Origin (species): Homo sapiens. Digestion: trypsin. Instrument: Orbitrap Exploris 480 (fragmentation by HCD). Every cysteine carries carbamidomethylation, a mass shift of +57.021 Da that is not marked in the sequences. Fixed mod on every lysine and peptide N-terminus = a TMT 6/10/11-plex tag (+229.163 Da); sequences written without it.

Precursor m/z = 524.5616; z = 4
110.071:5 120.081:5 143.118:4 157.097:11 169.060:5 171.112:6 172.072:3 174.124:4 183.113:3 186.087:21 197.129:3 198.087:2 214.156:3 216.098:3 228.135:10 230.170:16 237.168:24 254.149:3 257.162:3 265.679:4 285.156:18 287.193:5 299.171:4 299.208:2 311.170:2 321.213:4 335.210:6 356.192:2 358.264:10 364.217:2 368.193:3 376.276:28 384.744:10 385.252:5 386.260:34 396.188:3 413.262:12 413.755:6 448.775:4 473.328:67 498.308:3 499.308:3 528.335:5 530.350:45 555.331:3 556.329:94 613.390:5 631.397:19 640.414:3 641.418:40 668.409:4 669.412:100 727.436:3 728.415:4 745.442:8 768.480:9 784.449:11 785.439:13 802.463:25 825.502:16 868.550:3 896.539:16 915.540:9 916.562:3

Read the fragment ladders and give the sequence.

Since the precursor at m/z 524.5616 has charge 4+, its neutral mass is 2094.217 Da.

The y-ion series, read from the C-terminus, with a start of 19.018 (water plus a proton):
y1 376.276: +357.258 = K(+229.16)
y2 473.328: +97.052 = P
y3 530.350: +57.022 = G
y4 631.397: +101.047 = T
y5 745.442: +114.045 = N
y6 802.463: +57.021 = G
y7 915.540: +113.077 = L/I
Mass difference, last y ion to MH+: 1179.68 = a stretch of undetermined residues

b ladder from the N-terminus, baseline proton = 1.007:
b1 287.193: +286.186 = G with the terminal +229.16
b2 386.260: +99.067 = V
b3 499.308: +113.048 = P(+15.99)
b4 556.329: +57.021 = G
b5 669.412: +113.083 = L/I
b6 768.480: +99.068 = V
b7 825.502: +57.022 = G
b8 896.539: +71.037 = A

b 896.539 plus y 915.540 differs from the neutral mass plus two protons by 284.15 = possibly Q + R

Result: GVP[Oxidation]GLVGA<284.15>LGNTGPK, incomplete where a mass is shown. L is written for L/I.

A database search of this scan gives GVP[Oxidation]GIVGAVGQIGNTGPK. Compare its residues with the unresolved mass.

- VGQ: calculated 284.148, observed 284.15
Whole peptide: calculated 2094.220 Da, measured 2094.217.

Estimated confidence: 90%
Assigned peaks:
376.276: y1
473.328: y2
237.168: y2^2+
530.350: y3
265.679: y3^2+
631.397: y4
745.442: y5
802.463: y6
915.540: y7
287.193: b1
386.260: b2
499.308: b3
556.329: b4
669.412: b5
768.480: b6
825.502: b7
896.539: b8
257.162: y3-NH3^2+
613.390: y4-H2O
727.436: y5-H2O
728.415: y5-NH3
364.217: y5-H2O^2+
784.449: y6-H2O
785.439: y6-NH3
358.264: a2
528.335: a4
641.418: a5
868.550: a8
143.118: internal GI-CO
157.097: internal VG
171.112: internal GI
172.072: internal GN
186.087: internal GQ
198.087: internal NT-H2O
216.098: internal NT
228.135: internal VGA
285.156: internal VGQ
299.171: internal GQI
356.192: internal AVGQ
230.170: tag ion